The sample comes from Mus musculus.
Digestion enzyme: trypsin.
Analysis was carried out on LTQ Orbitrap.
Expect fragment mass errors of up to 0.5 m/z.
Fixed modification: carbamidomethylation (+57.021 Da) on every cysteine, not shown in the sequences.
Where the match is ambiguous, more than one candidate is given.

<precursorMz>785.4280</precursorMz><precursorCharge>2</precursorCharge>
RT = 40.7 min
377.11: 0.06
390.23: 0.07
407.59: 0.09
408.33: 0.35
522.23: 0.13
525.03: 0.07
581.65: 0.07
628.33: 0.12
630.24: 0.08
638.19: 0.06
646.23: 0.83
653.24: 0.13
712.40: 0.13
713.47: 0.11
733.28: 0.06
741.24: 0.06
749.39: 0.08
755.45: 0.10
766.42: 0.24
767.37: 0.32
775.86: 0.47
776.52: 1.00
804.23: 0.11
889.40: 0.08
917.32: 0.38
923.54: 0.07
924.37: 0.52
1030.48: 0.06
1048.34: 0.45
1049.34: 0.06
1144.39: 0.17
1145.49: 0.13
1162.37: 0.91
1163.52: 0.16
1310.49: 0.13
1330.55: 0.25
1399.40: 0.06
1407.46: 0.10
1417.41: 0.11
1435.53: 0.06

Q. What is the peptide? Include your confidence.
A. R[Label:13C(6)]PISADSAIMNPASK[Label:13C(6)] (99%)

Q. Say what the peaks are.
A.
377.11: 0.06 unknown
390.23: 0.07 y4-H2O
407.59: 0.09 unknown
408.33: 0.35 y4
522.23: 0.13 y5
525.03: 0.07 unknown
581.65: 0.07 b11(2+)
628.33: 0.12 b6-H2O
630.24: 0.08 b12(2+)
638.19: 0.06 unknown
646.23: 0.83 b6
653.24: 0.13 y6
712.40: 0.13 unknown
713.47: 0.11 unknown
733.28: 0.06 b7
741.24: 0.06 unknown
749.39: 0.08 y7-NH3
755.45: 0.10 unknown
766.42: 0.24 y7
767.37: 0.32 unknown
775.86: 0.47 unknown
776.52: 1.00 p-H2O(2+)
804.23: 0.11 b8
889.40: 0.08 a9
917.32: 0.38 b9
923.54: 0.07 unknown
924.37: 0.52 y9
1030.48: 0.06 b10-H2O
1048.34: 0.45 b10
1049.34: 0.06 b10 13C
1144.39: 0.17 b11-H2O
1145.49: 0.13 unknown
1162.37: 0.91 b11
1163.52: 0.16 b11 13C
1310.49: 0.13 y13
1330.55: 0.25 b13
1399.40: 0.06 b14-H2O
1407.46: 0.10 y14
1417.41: 0.11 b14
1435.53: 0.06 unknown

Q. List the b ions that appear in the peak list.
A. b6, b7, b8, b9, b10, b11, b12, b13 and b14.